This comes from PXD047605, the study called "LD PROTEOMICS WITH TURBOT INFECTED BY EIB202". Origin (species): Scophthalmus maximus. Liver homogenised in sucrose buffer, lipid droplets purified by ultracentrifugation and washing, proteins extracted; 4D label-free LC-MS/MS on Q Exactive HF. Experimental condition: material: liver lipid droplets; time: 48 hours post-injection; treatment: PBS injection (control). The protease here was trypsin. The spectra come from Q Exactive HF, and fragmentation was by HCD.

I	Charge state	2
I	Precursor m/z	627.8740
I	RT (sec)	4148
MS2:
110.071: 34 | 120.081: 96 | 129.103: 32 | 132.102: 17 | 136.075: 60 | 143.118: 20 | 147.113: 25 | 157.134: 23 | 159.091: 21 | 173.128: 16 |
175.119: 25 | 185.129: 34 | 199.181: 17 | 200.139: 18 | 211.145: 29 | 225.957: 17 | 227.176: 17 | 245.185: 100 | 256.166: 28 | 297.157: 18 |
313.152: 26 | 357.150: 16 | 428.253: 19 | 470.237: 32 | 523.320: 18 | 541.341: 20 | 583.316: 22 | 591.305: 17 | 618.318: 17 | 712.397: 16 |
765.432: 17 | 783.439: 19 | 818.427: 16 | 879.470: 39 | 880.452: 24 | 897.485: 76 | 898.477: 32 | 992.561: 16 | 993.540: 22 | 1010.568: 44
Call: IAAATIGNANILL
Probability correct: 99%
Modified residues: none
Monoisotopic mass: 1253.7343 Da
Explained intensity: 49%
Neutral mass: 1253.733 Da
Residues whose order the peaks leave open: I1-A2, A4-T5, G7-N8
Fragment assignments: {"y1": 132.10, "y2": 245.19, "b2": 185.13, "b3": 256.17, "b5": 428.25, "b6": 541.34, "b8": 712.40, "b9": 783.44, "b10": 897.49, "b11": 1010.57, "y2-H2O": 227.18, "b6-H2O": 523.32, "b9-H2O": 765.43, "b10-H2O": 879.47, "b10-NH3": 880.45, "b11-H2O": 992.56, "b11-NH3": 993.54, "a2": 157.13, "int(GNAN)": 357.15}